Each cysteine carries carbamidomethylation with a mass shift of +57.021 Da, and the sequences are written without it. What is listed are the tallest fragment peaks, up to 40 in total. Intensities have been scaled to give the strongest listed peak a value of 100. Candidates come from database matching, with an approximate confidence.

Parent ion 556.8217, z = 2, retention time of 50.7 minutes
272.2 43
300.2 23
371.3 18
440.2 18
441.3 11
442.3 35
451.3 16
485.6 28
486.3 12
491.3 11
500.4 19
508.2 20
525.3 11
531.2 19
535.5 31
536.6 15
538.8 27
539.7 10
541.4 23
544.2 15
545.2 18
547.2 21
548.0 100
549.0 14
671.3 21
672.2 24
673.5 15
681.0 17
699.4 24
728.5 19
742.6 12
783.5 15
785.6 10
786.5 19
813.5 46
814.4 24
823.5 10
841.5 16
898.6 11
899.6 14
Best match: LWNGTVAVPR (0.99)
Modifications: none; Error: +13.5 ppm; Share of listed intensity explained: 47%; Cleavages seen: 7 of 9; Measured neutral mass: 1111.629 Da; Stretches of unproven order: G4-T5, P9-R10
Peak annotations: 272.2 y2 or a2; 300.2 b2; 371.3 y3; 442.3 y4; 500.4 y9^2; 541.4 y5; 548.0 parent-H2O^2; 671.3 b6; 699.4 y7; 813.5 y8; 814.4 y8 13C; 823.5 b8-H2O; 841.5 b8

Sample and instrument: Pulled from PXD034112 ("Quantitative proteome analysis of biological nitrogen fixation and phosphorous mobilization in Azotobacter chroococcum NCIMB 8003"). Recorded for this sample: organism: Azotobacter chroococcum; strain: NCIMB 8003; material: cells. enzyme=trypsin. For these measurements the instrument was Orbitrap Fusion and fragmentation was done by CID. Fragment m/z values are accurate only to about 0.5.